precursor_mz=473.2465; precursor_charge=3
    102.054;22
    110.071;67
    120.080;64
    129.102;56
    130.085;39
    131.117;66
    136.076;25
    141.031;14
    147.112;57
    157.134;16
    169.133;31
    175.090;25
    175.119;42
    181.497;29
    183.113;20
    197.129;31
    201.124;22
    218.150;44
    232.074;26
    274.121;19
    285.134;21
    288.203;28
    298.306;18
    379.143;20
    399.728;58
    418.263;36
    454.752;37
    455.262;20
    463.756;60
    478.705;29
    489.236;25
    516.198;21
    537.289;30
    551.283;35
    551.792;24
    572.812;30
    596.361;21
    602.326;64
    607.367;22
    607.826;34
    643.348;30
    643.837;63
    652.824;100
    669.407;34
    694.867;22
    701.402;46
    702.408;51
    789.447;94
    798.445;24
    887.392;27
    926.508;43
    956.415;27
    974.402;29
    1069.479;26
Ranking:
1. LC(cam)AFHSGGVASLAK | almost certain
Modified residues: carbamidomethylation on C2 | Molecular formula: C62H100N18O18S | Mass error: -0.5 ppm | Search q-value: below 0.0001 | Source protein: Signal recognition particle subunit SRP68 (TGME49_258070, S8F3W3) | Neutral mass: 1416.718 Da
Assignments:
- 147.11: y1
- 218.15: y2
- 418.26: y4
- 702.41: y8
- 789.45: y9
- 926.51: y10
- 463.76: y10(2+)
- 537.29: y11(2+)
- 572.81: y12(2+)
- 652.82: y13(2+)
- 274.12: b2
- 129.10: y1-H2O
- 130.09: y1-NH3
- 201.12: y2-NH3
- 454.75: y10-H2O(2+)
- 1069.48: b11-H2O
- 232.07: internal-C(cam)A
- 285.13: internal-FH
- 379.14: internal-C(cam)AF
- 516.20: internal-C(cam)AFH
- 110.07: imm. H
- 120.08: imm. F

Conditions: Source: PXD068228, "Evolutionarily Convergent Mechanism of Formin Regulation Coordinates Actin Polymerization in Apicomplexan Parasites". Derived from Toxoplasma gondii ME49. Experimental condition: strain: ME49; extract: in-gel tryptic digest. Digestion of the proteins employed trypsin. Data were collected on Orbitrap Eclipse.